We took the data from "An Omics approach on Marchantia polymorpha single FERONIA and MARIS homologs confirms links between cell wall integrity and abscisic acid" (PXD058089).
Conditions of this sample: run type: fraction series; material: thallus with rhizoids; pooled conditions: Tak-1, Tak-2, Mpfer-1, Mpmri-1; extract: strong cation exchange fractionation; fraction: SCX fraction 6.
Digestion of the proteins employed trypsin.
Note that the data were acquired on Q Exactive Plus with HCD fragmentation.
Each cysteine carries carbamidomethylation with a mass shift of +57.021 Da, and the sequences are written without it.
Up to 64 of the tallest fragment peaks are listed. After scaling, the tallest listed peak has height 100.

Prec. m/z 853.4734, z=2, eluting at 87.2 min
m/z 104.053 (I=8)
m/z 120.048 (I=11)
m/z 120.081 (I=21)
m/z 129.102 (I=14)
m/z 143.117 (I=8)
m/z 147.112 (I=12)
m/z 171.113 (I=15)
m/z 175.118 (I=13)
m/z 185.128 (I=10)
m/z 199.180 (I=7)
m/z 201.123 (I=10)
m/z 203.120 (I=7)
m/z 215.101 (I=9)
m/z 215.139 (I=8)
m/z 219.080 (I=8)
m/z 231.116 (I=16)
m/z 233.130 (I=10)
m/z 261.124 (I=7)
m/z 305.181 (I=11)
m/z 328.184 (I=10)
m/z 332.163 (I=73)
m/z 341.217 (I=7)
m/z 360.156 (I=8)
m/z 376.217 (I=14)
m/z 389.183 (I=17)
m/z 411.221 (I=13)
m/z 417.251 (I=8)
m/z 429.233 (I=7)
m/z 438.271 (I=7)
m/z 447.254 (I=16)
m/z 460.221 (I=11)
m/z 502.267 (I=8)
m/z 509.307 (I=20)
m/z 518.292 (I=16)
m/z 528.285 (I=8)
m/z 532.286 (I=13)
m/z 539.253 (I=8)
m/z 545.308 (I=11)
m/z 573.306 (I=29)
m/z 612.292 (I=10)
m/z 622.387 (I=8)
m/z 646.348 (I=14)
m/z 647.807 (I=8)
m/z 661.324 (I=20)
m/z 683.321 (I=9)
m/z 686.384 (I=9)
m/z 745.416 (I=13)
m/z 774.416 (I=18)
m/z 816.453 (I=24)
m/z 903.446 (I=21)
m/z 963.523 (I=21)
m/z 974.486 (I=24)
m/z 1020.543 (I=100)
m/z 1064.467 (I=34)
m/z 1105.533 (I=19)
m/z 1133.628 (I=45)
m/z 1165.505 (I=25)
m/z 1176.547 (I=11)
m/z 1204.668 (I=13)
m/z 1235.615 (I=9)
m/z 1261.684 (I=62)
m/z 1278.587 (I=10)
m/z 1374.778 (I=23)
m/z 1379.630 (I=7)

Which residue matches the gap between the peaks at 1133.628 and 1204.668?
The spacing of 71.040 matches alanine (A), whose residue mass is 71.037.

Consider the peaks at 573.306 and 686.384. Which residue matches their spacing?
The gap comes to 113.078. The residue that fits is leucine or isoleucine (L/I), residue mass 113.084.

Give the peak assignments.
1020.543 (y11), 332.163 (b3), 1261.684 (y14), 1133.628 (y12), 573.306 (b6), 816.453 (y9), 1374.778 (y15), 963.523 (y10), 120.081 (imm F), 509.307 (b6-CH4SO), 389.183 (internal-AM[Oxidation]IG), 447.254 (y5), 518.292 (y6), 171.113 (internal-IG), 646.348 (y7), 129.102 (y1-H2O), 376.217 (y4), 745.416 (y8), 1204.668 (y13), 147.112 (y1), 305.181 (y3), 545.308 (a6), 185.128 (b2), 233.130 (internal-M[Oxidation]I-CO), 686.384 (b7), 502.267 (b5), 104.053 (imm M), 622.387 (b7-CH4SO), 143.117 (internal-IG-CO), 219.080 (internal-AM[Oxidation]), 261.124 (internal-M[Oxidation]I), 438.271 (b5-CH4SO)

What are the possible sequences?
1. LAM[Oxidation]IGALGFAVQAAATGK, probability 0.99